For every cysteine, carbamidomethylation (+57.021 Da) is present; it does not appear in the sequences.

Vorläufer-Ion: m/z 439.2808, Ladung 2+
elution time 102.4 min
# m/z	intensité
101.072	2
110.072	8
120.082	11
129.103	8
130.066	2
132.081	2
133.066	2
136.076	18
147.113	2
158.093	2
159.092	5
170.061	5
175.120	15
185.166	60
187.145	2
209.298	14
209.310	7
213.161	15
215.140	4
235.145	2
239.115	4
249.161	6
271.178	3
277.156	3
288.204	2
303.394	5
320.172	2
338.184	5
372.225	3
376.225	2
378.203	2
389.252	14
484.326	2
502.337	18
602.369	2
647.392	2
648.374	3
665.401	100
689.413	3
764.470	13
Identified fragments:
immonium Y: 136.076
y1-NH3: 158.093
y1: 175.120
a2: 185.166
internal LT-CO: 187.145
b2: 213.161
internal LT: 215.140
internal YL-CO: 249.161
y2-NH3: 271.178
internal YL: 277.156
y2: 288.204
y3-NH3: 372.225
b3: 376.225
internal YLT: 378.203
y3: 389.252
y4-H2O: 484.326
y4: 502.337
y5-H2O: 647.392
y5-NH3: 648.374
y5: 665.401
y6: 764.470
Sequence: LVYLTLR, high, 99%
Share of listed intensity explained: 76%
Backbone bonds with an ion: 6 of 6

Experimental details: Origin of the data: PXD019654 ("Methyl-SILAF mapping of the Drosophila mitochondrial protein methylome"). The analysed material came from Drosophila melanogaster. For digestion, trypsin was used. Fragmentation | HCD.